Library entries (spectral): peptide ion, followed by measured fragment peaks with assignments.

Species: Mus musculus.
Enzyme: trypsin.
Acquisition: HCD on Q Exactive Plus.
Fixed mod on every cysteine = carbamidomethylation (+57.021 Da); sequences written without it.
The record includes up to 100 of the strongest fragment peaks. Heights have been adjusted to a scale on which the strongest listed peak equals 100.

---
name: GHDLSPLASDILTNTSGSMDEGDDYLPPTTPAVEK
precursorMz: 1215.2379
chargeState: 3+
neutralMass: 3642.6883
masses: [2705.18,1749.84,1746.82,1632.78,1631.77,1622.79,1535.77,1517.75,1502.74,1434.72,1330.68,1320.68,1302.67,1221.66,1219.63,1201.63,1106.55,1088.53,1078.56,1052.60,993.46,939.51,921.50,895.49,878.44,842.46,811.42,793.41,791.40,745.40,720.37,710.41,664.37,644.36,636.37,597.33,565.30,543.31,532.15,510.23,492.22,484.24,482.24,470.26,423.20,421.73,417.12,397.21,379.20,375.22,369.21,353.18,316.15,310.11,296.16,276.15,268.17,258.14]
heights: [2,1,2,1,1,2,2,1,4,3,2,4,2,2,10,1,9,1,1,8,5,100,4,2,2,10,3,5,5,3,4,1,4,4,1,2,2,22,1,7,3,4,1,17,2,2,1,6,2,2,2,1,1,3,1,3,1,2]
label: ["b26","b18-17","y16","y15 iso1","y15","b16","b15","b15-18","y14","b14","y12","b13","b13-18",null,"b12","b12-18","b11",null,"a11","y10","b10","y9","y9-18",null,"b9","y8",null,null,"b8","y7","b7",null,null,"y6",null,"internal PLASDI","internal PPTTPA","y5",null,"b5","b5-18","internal PLASD","a5","y9(2+)","b4","y8(2+)","internal DEGD","internal PPTT",null,"y3","internal SPLA",null,"internal DLS","b3","internal PPT","y2","internal PAV","y2-18"]
Reliability: near certain, 99%

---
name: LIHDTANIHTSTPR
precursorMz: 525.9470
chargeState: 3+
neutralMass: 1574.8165
masses: [1212.60,1097.56,996.52,925.48,915.52,893.36,879.45,878.48,868.42,838.41,837.41,811.43,802.44,793.42,766.37,765.39,723.38,703.38,698.36,681.33,680.35,675.33,674.37,666.32,652.30,634.30,624.31,615.32,606.80,598.29,597.79,561.30,552.24,549.29,543.28,540.77,540.28,539.22,517.27,516.24,507.26,490.23,489.25,488.25,460.25,450.56,444.55,438.88,425.18,406.22,402.16,395.19,379.16,378.20,364.23,361.15,360.19,354.14,351.17,349.68,346.22,340.68,338.18,334.14,296.19,295.18,291.17,274.12,272.17,270.11,260.20,255.14,253.09,251.15,235.11,234.14,223.15,217.08,216.13,213.16,207.11,201.12,200.14,199.18,189.09,185.16,185.13,181.11,175.12,166.06,157.13,156.08,147.11,143.12,138.07,136.08,130.09,129.10,120.08,110.07]
heights: [6,8,4,4,7,4,4,4,5,21,16,11,21,10,8,10,5,4,31,5,9,15,3,7,18,3,7,4,13,7,7,56,4,5,3,3,3,14,7,3,19,4,4,4,18,31,23,4,3,7,5,5,7,18,9,4,3,4,4,10,3,11,9,3,5,5,25,5,31,4,9,11,22,12,7,20,12,5,7,10,5,4,4,23,4,25,4,3,16,4,6,7,22,3,4,14,10,36,14,100]
label: ["y11","y10","y9","y8",null,null,null,null,null,null,null,"y7",null,null,null,"b7",null,null,"y6","y6-17","y6-18","y12(2+)",null,"y12-18(2+)",null,null,null,null,"y11(2+)","y11-17(2+)","y11-18(2+)","y5",null,"y10(2+)","y5-18","y10-17(2+)","y10-18(2+)",null,null,null,null,null,null,"y13(3+)","y4","y12(3+)",null,null,"internal HDTA","y7(2+)","internal DTAN",null,null,null,"b3",null,null,"internal HDT",null,"y6(2+)","b3-18","y6-18(2+)",null,null,null,null,null,null,"y2",null,null,"y2-17","internal HD","internal IH",null,null,"internal IH-28","internal DT",null,null,null,null,null,"a2","internal TS",null,null,null,"y1",null,null,null,null,null,null,null,null,null,null,"immonium H"]
Reliability: near certain, 99%